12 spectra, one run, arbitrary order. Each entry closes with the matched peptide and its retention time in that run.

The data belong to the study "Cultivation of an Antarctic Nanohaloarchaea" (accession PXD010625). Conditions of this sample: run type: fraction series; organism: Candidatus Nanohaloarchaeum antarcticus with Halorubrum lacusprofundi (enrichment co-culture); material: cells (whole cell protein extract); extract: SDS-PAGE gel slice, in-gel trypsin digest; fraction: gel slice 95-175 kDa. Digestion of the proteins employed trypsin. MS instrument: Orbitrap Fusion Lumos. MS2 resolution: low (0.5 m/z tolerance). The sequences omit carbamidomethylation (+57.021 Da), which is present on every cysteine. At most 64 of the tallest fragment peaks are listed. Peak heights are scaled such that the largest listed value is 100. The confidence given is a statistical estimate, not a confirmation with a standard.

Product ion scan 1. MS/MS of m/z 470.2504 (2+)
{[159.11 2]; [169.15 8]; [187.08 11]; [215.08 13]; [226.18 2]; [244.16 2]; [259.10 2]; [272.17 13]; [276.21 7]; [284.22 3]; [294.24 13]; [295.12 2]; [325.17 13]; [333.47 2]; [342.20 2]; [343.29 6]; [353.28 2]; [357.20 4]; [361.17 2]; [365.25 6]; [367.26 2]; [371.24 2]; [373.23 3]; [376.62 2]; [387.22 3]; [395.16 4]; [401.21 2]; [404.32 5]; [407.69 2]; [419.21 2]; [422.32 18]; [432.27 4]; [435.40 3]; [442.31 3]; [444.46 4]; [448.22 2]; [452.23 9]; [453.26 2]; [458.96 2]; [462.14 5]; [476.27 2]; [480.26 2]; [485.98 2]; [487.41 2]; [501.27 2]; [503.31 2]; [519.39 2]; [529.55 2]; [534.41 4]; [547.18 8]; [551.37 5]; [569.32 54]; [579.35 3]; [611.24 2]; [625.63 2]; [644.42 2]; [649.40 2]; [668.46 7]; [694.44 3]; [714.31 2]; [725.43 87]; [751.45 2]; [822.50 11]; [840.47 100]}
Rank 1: VDGVFGAFK
ID confidence: 99%
Close rivals: -
Fragment matches:
a2 187.08
b2 215.08
b3 272.17
y2-H2O 276.21
y2 294.24
a4 343.29
y3 365.25
b4 371.24
y4-H2O 404.32
y4 422.32
y5-H2O 551.37
y5 569.32
y6 668.46
y7 725.43
y8-H2O 822.50
y8 840.47
Elution time: 33.4 minutes

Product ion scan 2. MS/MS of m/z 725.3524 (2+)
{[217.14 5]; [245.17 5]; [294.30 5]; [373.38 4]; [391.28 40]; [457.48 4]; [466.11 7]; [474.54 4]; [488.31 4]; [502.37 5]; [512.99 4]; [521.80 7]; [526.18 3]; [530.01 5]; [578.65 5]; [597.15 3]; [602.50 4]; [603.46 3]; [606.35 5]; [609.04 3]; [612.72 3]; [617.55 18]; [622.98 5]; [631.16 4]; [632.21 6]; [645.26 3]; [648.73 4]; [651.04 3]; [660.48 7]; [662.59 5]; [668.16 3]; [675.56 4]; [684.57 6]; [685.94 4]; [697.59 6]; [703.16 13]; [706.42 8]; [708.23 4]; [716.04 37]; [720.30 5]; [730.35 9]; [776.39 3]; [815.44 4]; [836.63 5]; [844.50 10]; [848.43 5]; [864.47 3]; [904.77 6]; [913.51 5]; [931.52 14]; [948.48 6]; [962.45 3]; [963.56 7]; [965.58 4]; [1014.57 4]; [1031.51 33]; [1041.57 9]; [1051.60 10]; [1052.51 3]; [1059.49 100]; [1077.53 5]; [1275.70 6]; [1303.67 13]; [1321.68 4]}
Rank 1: TDRDLENSQPFK
ID confidence: 99%
Close rivals: -
Fragment matches:
b2 217.14
y2 294.30
y3 391.28
b4 488.31
y4-NH3 502.37
y5 606.35
y10 2+ 617.55
p-H2O 2+ 716.04
y6 720.30
b6 730.35
b7 844.50
b8-H2O 913.51
b8 931.52
y8 962.45
a9 1031.51
b9-H2O 1041.57
b9 1059.49
y9 1077.53
b11 1303.67
Elution time: 25.2 minutes

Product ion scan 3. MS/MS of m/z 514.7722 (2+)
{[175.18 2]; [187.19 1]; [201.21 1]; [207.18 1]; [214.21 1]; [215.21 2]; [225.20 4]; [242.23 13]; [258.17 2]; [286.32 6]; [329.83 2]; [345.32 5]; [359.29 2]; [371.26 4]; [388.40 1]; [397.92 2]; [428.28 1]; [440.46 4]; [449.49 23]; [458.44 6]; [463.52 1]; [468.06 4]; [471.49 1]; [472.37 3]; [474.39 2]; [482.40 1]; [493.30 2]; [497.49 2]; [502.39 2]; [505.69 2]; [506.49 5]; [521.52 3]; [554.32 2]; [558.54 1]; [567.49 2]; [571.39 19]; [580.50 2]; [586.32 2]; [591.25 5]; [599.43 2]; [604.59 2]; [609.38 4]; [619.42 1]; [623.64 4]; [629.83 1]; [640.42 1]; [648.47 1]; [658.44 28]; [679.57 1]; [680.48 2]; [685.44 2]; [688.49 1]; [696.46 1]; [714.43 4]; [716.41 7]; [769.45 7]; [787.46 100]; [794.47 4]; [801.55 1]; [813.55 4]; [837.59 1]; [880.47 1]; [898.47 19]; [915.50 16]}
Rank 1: IQESPEGLR
ID confidence: 99%
Close rivals: -
Fragment matches:
b2-NH3 225.20
b2 242.23
y5 2+ 286.32
y6 2+ 329.83
y3 345.32
b3 371.26
y8-H2O 2+ 449.49
y5 571.39
y6 658.44
y7-H2O 769.45
y7 787.46
y8-NH3 898.47
y8 915.50
Elution time: 24.4 minutes

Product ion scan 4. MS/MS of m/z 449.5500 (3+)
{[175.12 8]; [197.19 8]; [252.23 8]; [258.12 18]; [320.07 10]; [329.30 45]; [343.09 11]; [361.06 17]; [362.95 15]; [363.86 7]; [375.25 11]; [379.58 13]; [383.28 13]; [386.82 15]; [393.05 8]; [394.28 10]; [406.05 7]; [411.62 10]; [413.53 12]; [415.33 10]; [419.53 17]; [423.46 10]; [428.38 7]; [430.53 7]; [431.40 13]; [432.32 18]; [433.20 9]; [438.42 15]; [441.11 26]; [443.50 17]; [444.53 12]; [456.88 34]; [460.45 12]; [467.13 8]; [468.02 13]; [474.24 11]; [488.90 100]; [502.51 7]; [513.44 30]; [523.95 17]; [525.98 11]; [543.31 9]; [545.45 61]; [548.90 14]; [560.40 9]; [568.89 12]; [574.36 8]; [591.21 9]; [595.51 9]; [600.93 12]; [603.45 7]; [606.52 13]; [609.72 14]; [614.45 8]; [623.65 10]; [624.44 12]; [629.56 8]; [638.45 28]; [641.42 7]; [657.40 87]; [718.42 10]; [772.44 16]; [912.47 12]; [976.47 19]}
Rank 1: AGEIGM[Oxidation]DPGKAER
ID confidence: 99%
Close rivals: -
Fragment matches:
y1 175.12
b3 258.12
y6 2+ 329.30
y3 375.25
y7 2+ 386.82
b8 2+ 394.28
b5 428.38
y8 2+ 460.45
y9 2+ 488.90
b11-H2O 2+ 513.44
y5-NH3 543.31
y10 2+ 545.45
y5 560.40
y11 2+ 609.72
y12-H2O 2+ 629.56
y12 2+ 638.45
y6 657.40
y7 772.44
y9 976.47
Elution time: 20.8 minutes

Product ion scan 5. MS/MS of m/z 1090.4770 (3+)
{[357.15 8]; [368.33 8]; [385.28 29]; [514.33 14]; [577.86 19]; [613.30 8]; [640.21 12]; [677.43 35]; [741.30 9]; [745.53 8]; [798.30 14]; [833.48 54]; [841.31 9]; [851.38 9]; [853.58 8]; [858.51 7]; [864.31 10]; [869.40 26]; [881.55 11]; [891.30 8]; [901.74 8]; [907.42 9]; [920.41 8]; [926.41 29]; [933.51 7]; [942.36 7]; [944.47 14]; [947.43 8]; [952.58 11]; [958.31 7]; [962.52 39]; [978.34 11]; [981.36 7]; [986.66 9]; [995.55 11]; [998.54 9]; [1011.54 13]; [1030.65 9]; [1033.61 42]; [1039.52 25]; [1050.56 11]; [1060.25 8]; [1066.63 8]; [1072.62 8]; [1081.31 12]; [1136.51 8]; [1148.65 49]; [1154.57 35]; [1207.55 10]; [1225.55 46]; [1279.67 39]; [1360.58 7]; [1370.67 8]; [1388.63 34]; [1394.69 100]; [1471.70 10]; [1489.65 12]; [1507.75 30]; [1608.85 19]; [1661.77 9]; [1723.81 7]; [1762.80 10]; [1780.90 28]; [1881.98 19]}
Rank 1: SAHDGGDTGAGLDAYTGDTIDMDAEGVYEPLR
ID confidence: 99%
Close rivals: -
Fragment matches:
y3-NH3 368.33
y3 385.28
y4 514.33
b13 2+ 577.86
b14 2+ 613.30
b7 640.21
y5 677.43
b8 741.30
b16 2+ 745.53
b9 798.30
y7 833.48
b10-H2O 851.38
b10 869.40
y16 2+ 891.30
b11 926.41
y8-H2O 944.47
y8 962.52
a12 1011.54
y9 1033.61
b12 1039.52
b13-H2O 1136.51
y10 1148.65
b13 or b24 2+ 1154.57
b14-H2O 1207.55
b14 1225.55
y11 1279.67
a15 1360.58
b15-H2O 1370.67
b15 1388.63
y12 1394.69
b16-H2O 1471.70
b16 1489.65
y13 1507.75
y14 1608.85
b18 1661.77
y15 1723.81
b19 1762.80
y16 1780.90
y17 1881.98
Elution time: 35.1 minutes

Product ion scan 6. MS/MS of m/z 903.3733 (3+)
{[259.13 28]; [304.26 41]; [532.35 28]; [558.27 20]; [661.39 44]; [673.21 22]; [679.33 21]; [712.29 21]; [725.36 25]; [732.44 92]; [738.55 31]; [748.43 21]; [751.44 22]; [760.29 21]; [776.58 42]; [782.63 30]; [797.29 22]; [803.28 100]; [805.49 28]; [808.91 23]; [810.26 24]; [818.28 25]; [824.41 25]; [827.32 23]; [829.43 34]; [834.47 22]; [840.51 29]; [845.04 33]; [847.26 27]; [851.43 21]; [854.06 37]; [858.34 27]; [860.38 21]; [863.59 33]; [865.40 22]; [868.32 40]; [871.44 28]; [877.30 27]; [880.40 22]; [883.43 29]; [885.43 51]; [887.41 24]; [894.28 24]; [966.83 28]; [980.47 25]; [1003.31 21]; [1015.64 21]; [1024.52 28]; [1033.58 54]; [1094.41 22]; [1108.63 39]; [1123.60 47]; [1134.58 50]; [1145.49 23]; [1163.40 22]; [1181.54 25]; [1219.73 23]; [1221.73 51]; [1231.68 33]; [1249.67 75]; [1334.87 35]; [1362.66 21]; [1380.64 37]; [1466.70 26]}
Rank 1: EELYDDDETAFMDTETAAEIDER
ID confidence: 99%
Close rivals: -
Fragment matches:
b2 259.13
y2 304.26
y4 532.35
y5 661.39
y6 732.44
y7 803.28
b14-H2O 2+ 829.43
b7 880.40
y8-NH3 887.41
b18-H2O 2+ or y9-H2O 1015.64
b18 2+ 1024.52
y9 1033.58
y10 1134.58
b20 2+ 1145.49
b10 1181.54
y11 1249.67
y12-H2O 1362.66
y12 1380.64
Elution time: 35.2 minutes

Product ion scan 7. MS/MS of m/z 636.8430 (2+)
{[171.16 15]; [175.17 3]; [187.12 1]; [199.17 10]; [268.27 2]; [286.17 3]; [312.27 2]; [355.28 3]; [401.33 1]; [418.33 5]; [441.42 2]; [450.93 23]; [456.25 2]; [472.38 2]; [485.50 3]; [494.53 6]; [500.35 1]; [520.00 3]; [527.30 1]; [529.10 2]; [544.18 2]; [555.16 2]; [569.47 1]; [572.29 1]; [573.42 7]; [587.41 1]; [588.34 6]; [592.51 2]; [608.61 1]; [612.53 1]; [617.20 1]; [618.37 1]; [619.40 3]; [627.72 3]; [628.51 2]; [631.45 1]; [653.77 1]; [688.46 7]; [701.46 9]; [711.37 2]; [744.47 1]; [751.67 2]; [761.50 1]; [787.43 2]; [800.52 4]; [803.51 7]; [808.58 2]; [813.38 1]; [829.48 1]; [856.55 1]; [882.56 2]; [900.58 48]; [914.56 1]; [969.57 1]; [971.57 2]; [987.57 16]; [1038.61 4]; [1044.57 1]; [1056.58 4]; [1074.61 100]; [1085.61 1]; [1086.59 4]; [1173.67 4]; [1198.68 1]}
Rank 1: VVSSPDDTALIR
ID confidence: 99%
Close rivals: -
Fragment matches:
a2 171.16
y1 175.17
b2 199.17
b3-H2O 268.27
b3 286.17
b4-H2O 355.28
y8 2+ 450.93
y4 472.38
y9 2+ 494.53
y5 573.42
y6 688.46
y7 803.51
y8 900.58
y9 987.57
y10-H2O 1056.58
y10 1074.61
y11 1173.67
Elution time: 28.7 minutes

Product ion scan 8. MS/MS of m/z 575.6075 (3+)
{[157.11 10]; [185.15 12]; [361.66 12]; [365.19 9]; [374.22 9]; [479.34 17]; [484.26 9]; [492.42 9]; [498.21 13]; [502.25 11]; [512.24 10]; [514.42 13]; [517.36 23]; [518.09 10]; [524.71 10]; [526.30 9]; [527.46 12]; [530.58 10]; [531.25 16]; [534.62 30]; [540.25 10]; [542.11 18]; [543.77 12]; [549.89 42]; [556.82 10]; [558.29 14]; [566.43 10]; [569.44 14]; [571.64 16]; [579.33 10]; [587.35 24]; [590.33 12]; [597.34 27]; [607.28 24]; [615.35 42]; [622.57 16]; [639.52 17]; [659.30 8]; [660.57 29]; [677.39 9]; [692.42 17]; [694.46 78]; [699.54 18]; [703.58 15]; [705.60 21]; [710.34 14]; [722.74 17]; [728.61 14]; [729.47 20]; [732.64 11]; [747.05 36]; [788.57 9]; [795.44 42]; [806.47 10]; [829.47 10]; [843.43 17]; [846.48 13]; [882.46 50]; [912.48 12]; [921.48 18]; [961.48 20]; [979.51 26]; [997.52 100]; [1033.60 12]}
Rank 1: IAGGSGDGIDSTSQNFAK
ID confidence: 99%
Close rivals: -
Fragment matches:
a2 157.11
b2 185.15
y4 479.34
b7-H2O 540.25
b7 558.29
a8 587.35
y5-NH3 590.33
b8-H2O 597.34
y5 607.28
b8 615.35
y6-NH3 677.39
y6 694.46
y7 795.44
y17 2+ 806.47
b10 843.43
y8 882.46
b11-H2O 912.48
y9 997.52
Elution time: 26.4 minutes

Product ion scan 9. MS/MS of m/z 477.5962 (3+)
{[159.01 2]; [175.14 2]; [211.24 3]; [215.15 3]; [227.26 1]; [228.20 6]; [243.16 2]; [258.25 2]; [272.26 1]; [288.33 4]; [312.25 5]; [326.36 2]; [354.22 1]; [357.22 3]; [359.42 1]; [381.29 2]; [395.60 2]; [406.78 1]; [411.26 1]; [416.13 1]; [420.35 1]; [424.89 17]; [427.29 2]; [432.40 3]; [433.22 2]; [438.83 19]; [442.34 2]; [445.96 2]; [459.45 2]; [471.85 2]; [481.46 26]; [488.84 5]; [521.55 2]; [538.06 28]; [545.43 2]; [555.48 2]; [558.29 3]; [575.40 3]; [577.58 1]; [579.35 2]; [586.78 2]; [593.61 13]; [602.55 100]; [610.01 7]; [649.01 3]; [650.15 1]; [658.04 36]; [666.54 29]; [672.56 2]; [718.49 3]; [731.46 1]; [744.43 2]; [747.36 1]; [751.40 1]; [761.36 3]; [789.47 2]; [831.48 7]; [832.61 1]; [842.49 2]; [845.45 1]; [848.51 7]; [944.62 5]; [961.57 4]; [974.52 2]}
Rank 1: INEILSGEFRPR
ID confidence: 99%
Close rivals: -
Fragment matches:
b2-NH3 211.24
b2 228.20
y4 2+ 288.33
b3 357.22
y6 2+ 381.29
y7 2+ 424.89
y8 2+ 481.46
y9 2+ 538.06
y4-NH3 558.29
y4 575.40
y10-H2O 2+ 593.61
y10 2+ 602.55
y6-NH3 744.43
y6 761.36
y7-NH3 831.48
y7-NH3 13C 832.61
y7 848.51
y8 961.57
Elution time: 29.0 minutes

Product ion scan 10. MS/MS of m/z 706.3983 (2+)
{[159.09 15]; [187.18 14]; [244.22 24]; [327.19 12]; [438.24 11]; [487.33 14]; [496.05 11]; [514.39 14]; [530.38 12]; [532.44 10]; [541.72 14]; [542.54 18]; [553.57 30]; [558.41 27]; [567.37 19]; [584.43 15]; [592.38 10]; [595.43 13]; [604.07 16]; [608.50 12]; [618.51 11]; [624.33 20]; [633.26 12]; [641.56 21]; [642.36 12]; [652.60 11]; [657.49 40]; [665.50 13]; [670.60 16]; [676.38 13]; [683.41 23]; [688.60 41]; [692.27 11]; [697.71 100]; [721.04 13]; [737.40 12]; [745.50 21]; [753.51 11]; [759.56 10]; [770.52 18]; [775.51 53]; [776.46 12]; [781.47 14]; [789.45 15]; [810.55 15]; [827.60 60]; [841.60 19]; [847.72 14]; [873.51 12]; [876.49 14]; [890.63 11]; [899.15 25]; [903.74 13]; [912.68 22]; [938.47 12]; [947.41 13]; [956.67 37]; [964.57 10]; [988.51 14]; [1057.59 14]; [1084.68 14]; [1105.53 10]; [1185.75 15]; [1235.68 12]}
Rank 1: EPTQEGIVAALRK
ID confidence: 99%
Close rivals: -
Fragment matches:
b4-H2O 438.24
y4 487.33
y5 558.41
b5-H2O 567.37
b6-H2O 624.33
y6 657.49
p-H2O 2+ 697.71
b7-H2O 737.40
y7-NH3 753.51
y7 770.52
y8-NH3 810.55
y8 827.60
y9 956.67
y10 1084.68
y11 1185.75
Elution time: 29.7 minutes

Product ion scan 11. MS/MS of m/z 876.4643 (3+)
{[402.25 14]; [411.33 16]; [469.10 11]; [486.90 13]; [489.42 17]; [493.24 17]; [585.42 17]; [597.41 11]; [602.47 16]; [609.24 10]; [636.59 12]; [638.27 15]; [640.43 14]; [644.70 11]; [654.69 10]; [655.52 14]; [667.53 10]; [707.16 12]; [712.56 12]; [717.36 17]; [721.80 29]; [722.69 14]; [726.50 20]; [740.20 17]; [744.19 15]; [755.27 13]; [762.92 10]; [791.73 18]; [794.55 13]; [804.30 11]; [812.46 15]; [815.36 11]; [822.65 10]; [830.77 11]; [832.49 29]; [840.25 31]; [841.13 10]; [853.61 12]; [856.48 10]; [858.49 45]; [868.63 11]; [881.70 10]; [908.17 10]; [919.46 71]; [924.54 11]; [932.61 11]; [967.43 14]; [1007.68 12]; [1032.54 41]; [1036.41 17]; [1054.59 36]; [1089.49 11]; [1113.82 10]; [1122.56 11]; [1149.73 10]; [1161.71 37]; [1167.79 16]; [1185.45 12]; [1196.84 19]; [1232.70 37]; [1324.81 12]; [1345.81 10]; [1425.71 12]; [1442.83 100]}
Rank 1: IESLAAGDTLTIPLAELSDDLSGGIR
ID confidence: 99%
Close rivals: -
Fragment matches:
y4 402.25
y5 489.42
b6 585.42
y6 602.47
y7 717.36
y8 832.49
b9 858.49
y9 919.46
y10 1032.54
b11-H2O 1054.59
b22 2+ 1113.82
y23 2+ 1149.73
y11 1161.71
y12 1232.70
y13 1345.81
y14 1442.83
Elution time: 44.7 minutes

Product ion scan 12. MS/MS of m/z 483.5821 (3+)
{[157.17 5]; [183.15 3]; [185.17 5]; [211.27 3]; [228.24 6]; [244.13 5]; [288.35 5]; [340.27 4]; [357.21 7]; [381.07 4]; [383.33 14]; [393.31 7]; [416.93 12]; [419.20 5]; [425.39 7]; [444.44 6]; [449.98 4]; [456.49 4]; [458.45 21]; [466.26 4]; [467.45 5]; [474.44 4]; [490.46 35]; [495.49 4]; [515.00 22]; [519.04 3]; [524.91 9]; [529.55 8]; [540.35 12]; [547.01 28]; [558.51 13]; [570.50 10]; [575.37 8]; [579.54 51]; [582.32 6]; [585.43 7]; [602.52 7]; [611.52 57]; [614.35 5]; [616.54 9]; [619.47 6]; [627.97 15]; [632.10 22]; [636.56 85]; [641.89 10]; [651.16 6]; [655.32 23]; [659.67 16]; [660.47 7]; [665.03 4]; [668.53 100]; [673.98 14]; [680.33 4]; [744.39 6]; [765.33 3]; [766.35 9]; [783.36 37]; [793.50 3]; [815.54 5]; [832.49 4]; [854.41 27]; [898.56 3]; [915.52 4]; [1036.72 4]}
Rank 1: INEIM[Oxidation]AGEFRPR
ID confidence: 99%
Close rivals: -
Fragment matches:
y1-H2O 157.17
b2 228.24
b3 357.21
y7 2+ 416.93
y8 2+ 490.46
y9 2+ 547.01
y4 575.37
y10 2+ 611.52
y11-H2O 2+ or y11-NH3 2+ 659.67
y11 2+ 668.53
y7 832.49
Elution time: 27.7 minutes